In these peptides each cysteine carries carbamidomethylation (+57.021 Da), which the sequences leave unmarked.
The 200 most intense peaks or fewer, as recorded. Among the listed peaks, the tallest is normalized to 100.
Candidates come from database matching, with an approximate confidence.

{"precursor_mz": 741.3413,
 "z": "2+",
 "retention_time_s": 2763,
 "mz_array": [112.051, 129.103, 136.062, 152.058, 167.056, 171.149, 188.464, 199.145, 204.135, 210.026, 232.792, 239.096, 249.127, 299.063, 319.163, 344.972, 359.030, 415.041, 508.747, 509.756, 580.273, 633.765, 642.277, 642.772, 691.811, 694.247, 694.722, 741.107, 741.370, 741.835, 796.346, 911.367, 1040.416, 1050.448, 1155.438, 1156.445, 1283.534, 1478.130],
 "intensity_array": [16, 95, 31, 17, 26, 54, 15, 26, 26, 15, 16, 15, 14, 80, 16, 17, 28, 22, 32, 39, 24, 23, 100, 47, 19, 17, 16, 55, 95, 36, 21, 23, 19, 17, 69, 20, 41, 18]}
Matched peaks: 204.135 = y_2, 319.163 = y_3, 580.273 = y_5, 796.346 = y_7, 911.367 = y_8, 1040.416 = y_9, 1155.438 = y_10, 1283.534 = y_11, 642.277 = y_11²⁺, 691.811 = y_12²⁺, 199.145 = b_2, 129.103 = y_1-H2O, 633.765 = y_11-NH3²⁺, 171.149 = a_2, 1156.445 = y_10 M+1
Best hit: VVKDEDSEFNDGK
Confidence: 99%
Alternative assignments: none found
Mods: none; Chemical formula: C62H96N16O26; Share of listed intensity explained: 46%; Cleavages seen: 9 of 12; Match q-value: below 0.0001

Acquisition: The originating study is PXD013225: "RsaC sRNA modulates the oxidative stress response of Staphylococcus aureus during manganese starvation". The sample was prepared from Staphylococcus aureus. Experimental condition: material: cytoplasmic proteins; method: label-free nanoLC-MS/MS. Digestion enzyme: trypsin.